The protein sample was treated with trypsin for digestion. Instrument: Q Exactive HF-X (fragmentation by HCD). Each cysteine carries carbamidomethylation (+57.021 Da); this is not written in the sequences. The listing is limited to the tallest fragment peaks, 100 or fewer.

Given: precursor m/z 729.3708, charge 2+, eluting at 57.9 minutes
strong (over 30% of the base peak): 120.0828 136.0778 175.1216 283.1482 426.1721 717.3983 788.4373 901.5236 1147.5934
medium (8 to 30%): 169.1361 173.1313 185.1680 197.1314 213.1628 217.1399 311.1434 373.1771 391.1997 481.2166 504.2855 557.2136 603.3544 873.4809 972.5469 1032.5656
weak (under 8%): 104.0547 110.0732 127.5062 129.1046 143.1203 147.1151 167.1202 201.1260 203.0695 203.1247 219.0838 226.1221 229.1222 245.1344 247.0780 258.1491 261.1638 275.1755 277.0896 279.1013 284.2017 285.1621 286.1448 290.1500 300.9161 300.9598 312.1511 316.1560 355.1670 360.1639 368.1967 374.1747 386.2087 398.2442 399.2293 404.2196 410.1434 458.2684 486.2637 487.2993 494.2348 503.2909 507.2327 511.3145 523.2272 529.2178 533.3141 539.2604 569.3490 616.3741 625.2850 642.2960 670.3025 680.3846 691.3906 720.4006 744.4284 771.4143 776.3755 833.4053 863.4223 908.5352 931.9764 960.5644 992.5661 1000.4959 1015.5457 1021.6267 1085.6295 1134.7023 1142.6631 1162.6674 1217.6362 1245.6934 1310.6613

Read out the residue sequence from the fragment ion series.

Taking the precursor at m/z 729.3708 with its charge of 2+, we get a neutral mass of 1456.727 Da.

y ladder from the C-terminus, baseline water + proton = 19.018:
y1 175.1216: +156.1038 = R
y2 290.1500: +115.0284 = D
y3 391.1997: +101.0497 = T
y4 504.2855: +113.0858 = L/I
y5 603.3544: +99.0689 = V
y6 717.3983: +114.0439 = N
y7 788.4373: +71.0390 = A
y8 901.5236: +113.0863 = L/I
y9 1032.5656: +131.0420 = M
y10 1147.5934: +115.0278 = D
y11 1310.6613: +163.0679 = Y
Taking the last y ion from MH+ leaves 147.07 = F

From a start of one proton (1.007), the b ions read from the N-terminal end:
b2 311.1434: +310.1361 = a mass that would fit F + Y
b3 426.1721: +115.0287 = D
b4 557.2136: +131.0415 = M
b5 670.3025: +113.0889 = L/I

Match: FYDMIANVITDR, calculated mass 1456.702 Da. These steps cannot tell L from I.

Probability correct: 99%
Assignments:
788.4373: y7
426.1721: b3
283.1482: a2
120.0828: imm. F
1147.5934: y10
136.0778: imm. Y
901.5236: y8
717.3983: y6
175.1216: y1
1032.5656: y9
504.2855: y4
311.1434: b2
391.1997: y3
217.1399: int MI-CO
603.3544: y5
557.2136: b4
213.1628: int VI
185.1680: int VI-CO
1310.6613: y11
410.1434: int YDM
247.0780: int DM
360.1639: int DMI
104.0547: imm. M
279.1013: int YD
529.2178: a4
245.1344: int MI
290.1500: y2
386.2087: y7-NH3^2+
374.1747: y3-NH3
219.0838: int DM-CO
285.1621: int ANV
771.4143: y7-NH3
1015.5457: y9-NH3
523.2272: int YDMI
398.2442: int IANV
670.3025: b5
Another precursor seems to contribute: SDLGIVEQIVEQK (2+), giving y1 147.1151, b2 203.0695, y2 275.1755, b3 316.1560, b4 373.1771, y3 404.2196, b5 486.2637, y4 503.2909, y5 616.3741, y7 873.4809, y8 972.5469, y9 1085.6295, y10 1142.6631